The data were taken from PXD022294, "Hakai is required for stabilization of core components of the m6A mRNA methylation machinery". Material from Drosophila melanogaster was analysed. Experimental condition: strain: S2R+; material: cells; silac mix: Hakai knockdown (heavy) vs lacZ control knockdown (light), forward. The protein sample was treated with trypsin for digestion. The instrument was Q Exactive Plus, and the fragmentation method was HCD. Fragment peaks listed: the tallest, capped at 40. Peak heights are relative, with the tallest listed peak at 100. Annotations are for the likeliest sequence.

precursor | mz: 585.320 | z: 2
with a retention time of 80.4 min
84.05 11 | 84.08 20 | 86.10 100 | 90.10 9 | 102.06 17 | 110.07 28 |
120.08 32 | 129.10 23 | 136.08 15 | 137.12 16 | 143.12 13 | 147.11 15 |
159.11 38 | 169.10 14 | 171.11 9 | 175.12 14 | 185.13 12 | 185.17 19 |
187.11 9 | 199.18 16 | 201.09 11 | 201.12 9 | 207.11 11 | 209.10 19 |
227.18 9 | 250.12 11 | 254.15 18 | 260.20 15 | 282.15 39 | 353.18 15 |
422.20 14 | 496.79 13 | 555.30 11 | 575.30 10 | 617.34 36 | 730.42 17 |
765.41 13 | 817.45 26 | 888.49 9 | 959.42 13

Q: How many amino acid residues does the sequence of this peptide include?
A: Residue count: 11.

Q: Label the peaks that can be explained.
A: 175.12: y1 | 617.34: y5 | 730.42: y6 | 817.45: y7 | 888.49: y8 | 282.15: b3 | 353.18: b4 | 422.20: b5-H2O | 84.05: a1 | 254.15: a3 | 143.12: AV-CO internal | 171.11: AV internal | 201.12: SI internal | 86.10: L/I immonium

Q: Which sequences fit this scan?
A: (pyro)-QAVASINTNIR
Estimated confidence: 99%

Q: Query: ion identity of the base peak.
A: That's L/I immonium at m/z 86.10, in other words the immonium ion of leucine or isoleucine.

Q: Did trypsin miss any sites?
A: No missed sites.